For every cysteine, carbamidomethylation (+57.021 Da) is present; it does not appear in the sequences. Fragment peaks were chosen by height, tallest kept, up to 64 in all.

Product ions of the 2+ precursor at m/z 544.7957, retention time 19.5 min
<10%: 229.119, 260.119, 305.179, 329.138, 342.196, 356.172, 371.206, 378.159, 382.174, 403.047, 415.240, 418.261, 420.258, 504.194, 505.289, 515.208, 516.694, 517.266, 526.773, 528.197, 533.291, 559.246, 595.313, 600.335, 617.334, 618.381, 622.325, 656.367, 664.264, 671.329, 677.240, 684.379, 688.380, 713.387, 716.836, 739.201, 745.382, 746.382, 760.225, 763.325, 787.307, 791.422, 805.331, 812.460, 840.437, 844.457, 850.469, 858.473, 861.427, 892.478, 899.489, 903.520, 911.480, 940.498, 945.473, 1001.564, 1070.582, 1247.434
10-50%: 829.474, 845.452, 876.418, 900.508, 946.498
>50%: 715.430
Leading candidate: STANPLSLGTK
Match probability: 99%
Calculated mass: 1087.5873 Da
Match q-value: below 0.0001
Species: Periconia digitata
Order not fixed by the main ion series: G9-K11
Annotated peaks:
- y3, 305.179
- y4, 418.261
- y5, 505.289
- y6, 618.381
- y7, 715.430
- y8, 829.474
- y8++, 415.240
- y9, 900.508
- y10, 1001.564
- b3, 260.119
- b7, 671.329
- y8-NH3, 812.460

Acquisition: The sample was sourced from Periconia digitata. Sample details: strain: Y3 (CNCM I-4278); material: mycelium. Peptides were generated by digestion with trypsin. Spectra from timsTOF Pro.